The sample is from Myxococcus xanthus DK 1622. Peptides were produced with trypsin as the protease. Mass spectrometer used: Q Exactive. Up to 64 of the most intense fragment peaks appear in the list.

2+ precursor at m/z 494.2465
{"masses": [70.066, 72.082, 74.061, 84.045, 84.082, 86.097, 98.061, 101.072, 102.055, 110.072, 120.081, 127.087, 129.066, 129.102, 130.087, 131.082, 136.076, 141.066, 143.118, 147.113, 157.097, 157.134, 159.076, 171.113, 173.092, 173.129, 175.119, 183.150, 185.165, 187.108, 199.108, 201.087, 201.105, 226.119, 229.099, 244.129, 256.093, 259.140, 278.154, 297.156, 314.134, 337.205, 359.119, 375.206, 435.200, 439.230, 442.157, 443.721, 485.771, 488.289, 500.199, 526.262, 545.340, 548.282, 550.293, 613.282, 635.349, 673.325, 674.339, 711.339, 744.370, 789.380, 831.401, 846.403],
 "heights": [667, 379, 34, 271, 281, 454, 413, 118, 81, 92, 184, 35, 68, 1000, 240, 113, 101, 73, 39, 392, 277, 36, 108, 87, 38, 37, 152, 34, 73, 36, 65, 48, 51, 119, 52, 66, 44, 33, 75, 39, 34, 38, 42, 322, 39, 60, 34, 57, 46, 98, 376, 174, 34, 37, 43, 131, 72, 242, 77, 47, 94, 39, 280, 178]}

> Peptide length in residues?
9 residues.

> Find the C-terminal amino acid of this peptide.
Arginine (R).

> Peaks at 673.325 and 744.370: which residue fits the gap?
For a gap of 71.045, the match is alanine (A), with residue mass 71.037.

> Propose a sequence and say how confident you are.
  GVSAFSYTR	near certain

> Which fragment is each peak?
175.119 [y1] | 439.230 [y3] | 526.262 [y4] | 673.325 [y5] | 744.370 [y6] | 831.401 [y7] | 157.097 [b2] | 244.129 [b3] | 259.140 [y2-NH3] | 226.119 [b3-H2O] | 297.156 [b4-H2O] | 129.102 [a2] | 72.082 [imm. V] | 74.061 [imm. T] | 120.081 [imm. F] | 136.076 [imm. Y]

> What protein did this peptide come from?
Pyridine nucleotide-disulphide oxidoreductase (MXAN_3962, Q1D5D1), residues 370 to 378.